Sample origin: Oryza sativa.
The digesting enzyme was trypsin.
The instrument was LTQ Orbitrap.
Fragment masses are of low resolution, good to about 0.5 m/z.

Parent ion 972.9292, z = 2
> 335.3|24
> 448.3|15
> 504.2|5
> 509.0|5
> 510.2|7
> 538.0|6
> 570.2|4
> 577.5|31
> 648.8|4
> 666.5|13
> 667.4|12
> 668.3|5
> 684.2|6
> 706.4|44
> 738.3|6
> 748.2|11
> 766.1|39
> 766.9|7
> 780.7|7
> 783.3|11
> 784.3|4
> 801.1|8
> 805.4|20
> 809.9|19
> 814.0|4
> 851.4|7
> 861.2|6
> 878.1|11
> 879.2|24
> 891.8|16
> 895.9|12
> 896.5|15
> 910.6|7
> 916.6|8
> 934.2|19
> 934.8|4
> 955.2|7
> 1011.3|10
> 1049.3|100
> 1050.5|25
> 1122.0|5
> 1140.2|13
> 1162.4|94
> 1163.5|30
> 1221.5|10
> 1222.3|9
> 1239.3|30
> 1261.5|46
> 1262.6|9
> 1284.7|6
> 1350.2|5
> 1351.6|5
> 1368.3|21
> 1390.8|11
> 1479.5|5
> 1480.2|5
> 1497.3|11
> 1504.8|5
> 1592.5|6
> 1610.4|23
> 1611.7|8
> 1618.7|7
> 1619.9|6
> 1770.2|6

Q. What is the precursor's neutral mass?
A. Using (m/z − 1.00728) × 2, the mass is 1943.844 Da.

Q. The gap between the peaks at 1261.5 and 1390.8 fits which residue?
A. Gap of 129.3 observed, consistent with residue mass 129.0 for glutamate (E).

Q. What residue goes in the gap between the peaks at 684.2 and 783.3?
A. The difference is 99.1, which corresponds to valine (V), residue mass 99.1.

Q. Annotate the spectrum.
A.
y2+: 335.3
y3+: 448.3
y4+: 577.5
y5+: 706.4
y6+: 805.4
y7+: 934.2
y8+: 1049.3
y9+: 1162.4
y10+: 1261.5
y11+: 1390.8
y12+: 1504.8
y14+: 1618.7
y14++: 809.9
y15++: 891.8
b6+: 684.2
b7+: 783.3
b8+: 896.5
b9+: 1011.3
b10+: 1140.2
b11+: 1239.3
b12+: 1368.3
b13+: 1497.3
y14-H2O++: 801.1
b5-NH3+: 538.0
b7-NH3+: 766.1
b8-NH3+: 879.2
b11-H2O+: 1221.5
b12-NH3+: 1351.6
b13-H2O+: 1479.5
b14-H2O+: 1592.5
b7-NH3+ 13C: 766.9
b7+ 13C: 784.3
y8+ 13C: 1050.5
y9+ 13C: 1163.5
b11-H2O+ 13C: 1222.3
y10+ 13C: 1262.6
y14+ 13C: 1619.9

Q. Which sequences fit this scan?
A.
1. YYGGNEVIDEVEELC[+57.0215]R - confident, 99%

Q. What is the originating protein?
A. Serine hydroxymethyltransferase (LOC_Os12g22030, Q2QT32), residues 128 to 143; it is shared, with other genes numbering 2.

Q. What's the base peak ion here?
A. The ion observed at m/z 1049.3 is y8+. It represents the last 8 residues (DEVEELCR), charge 1+.

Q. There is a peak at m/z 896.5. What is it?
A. m/z: 896.5 | Ion: b8+ | Description: the first 8 residues (YYGGNEVI), charge 1+